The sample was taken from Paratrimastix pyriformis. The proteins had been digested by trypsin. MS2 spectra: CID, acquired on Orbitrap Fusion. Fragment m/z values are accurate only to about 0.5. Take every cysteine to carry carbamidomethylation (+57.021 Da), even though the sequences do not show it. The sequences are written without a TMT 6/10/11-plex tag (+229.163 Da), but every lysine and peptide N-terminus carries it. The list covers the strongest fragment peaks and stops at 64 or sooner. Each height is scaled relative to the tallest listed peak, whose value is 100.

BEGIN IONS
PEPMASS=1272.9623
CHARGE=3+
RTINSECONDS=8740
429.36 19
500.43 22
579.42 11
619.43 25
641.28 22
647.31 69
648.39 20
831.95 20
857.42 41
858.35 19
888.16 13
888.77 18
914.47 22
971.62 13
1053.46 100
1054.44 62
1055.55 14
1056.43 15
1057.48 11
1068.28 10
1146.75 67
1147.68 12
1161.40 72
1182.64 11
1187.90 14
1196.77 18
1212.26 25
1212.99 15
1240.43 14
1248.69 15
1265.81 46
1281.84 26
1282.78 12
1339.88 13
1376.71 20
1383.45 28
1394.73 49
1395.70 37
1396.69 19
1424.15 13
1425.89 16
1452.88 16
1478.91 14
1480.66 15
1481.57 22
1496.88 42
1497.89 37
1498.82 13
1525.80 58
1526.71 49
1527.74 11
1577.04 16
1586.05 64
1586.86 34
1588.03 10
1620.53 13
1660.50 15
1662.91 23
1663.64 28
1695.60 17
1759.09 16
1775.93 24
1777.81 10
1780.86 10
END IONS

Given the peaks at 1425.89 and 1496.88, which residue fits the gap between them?
Difference 70.99, in line with alanine (A) (residue mass 71.04).

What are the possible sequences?
1. AQAFPIGGPNVGSAPSVFDLHMEPDTCNVLYAGR, 99%

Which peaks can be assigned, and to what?
- 429.36: b_2
- 500.43: b_3
- 579.42: y_5
- 619.43: a_4
- 647.31: b_4
- 648.39: b_4 isotope
- 831.95: y_14++
- 857.42: b_6
- 858.35: b_6 isotope
- 888.77: y_15++
- 914.47: b_7
- 971.62: b_8
- 1053.46: y_9
- 1054.44: y_9 isotope
- 1146.75: b_21++
- 1161.40: y_20++
- 1182.64: b_10
- 1196.77: y_21++
- 1212.26: b_22++
- 1240.43: y_22++
- 1248.69: y_11-NH3
- 1265.81: y_11
- 1281.84: b_11
- 1282.78: b_11 isotope
- 1376.71: y_12-H2O
- 1394.73: y_12
- 1395.70: y_12 isotope
- 1424.15: y_26++ or b_26-H2O++
- 1425.89: b_13
- 1478.91: b_14-H2O
- 1480.66: y_28++
- 1496.88: b_14
- 1497.89: b_14 isotope
- 1525.80: y_13
- 1526.71: y_13 isotope
- 1577.04: y_30-H2O++ or b_15-NH3
- 1586.05: y_30++
- 1662.91: y_14
- 1759.09: y_33++
- 1775.93: y_15

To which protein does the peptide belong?
Uncharacterized protein (PAPYR_5575, A0ABQ8UHA3), residues 726 to 759.

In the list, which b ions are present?
b2, b3, b4, b6, b7, b8, b10, b11, b13, b14, b21 and b22.

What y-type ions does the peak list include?
y5, y9, y11, y12, y13, y14, y15, y20, y21, y22, y28, y30 and y33.